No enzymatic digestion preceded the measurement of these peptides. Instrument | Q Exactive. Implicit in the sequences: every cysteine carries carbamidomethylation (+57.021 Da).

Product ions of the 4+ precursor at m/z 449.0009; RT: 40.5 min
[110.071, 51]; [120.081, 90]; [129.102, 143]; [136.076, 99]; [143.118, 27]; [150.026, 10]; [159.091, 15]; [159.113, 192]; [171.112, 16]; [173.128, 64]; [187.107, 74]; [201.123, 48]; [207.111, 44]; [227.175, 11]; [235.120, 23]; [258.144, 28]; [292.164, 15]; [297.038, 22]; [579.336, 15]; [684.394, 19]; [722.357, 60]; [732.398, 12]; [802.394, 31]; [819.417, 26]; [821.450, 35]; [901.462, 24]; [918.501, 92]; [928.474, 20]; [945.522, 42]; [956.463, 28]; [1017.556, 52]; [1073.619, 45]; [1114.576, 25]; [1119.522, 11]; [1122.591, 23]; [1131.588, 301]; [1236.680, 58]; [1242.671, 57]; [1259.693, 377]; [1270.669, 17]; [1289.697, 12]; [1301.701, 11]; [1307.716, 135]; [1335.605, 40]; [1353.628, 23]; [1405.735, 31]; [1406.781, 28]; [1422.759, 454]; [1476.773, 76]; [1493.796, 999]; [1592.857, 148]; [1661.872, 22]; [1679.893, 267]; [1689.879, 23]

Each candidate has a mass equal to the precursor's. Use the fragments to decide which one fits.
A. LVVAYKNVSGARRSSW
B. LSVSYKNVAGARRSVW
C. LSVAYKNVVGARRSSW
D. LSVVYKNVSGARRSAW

Answer: C

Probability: 0.99
Annotation: 136.076 (imm Y), 143.118 (int. VA-CO), 159.091 (imm W), 159.113 (int. SV-CO), 171.112 (int. VA), 173.128 (a2), 187.107 (int. SV), 201.123 (b2), 258.144 (int. SVA), 292.164 (int. YK), 802.394 (y7-NH3), 819.417 (y7), 901.462 (y8-NH3), 1017.556 (y9), 1114.576 (y10-NH3), 1131.588 (y10), 1242.671 (y11-NH3), 1259.693 (y11), 1405.735 (y12-NH3), 1422.759 (y12), 1476.773 (y13-NH3), 1493.796 (y13), 1592.857 (y14), 1661.872 (y15-H2O), 1679.893 (y15)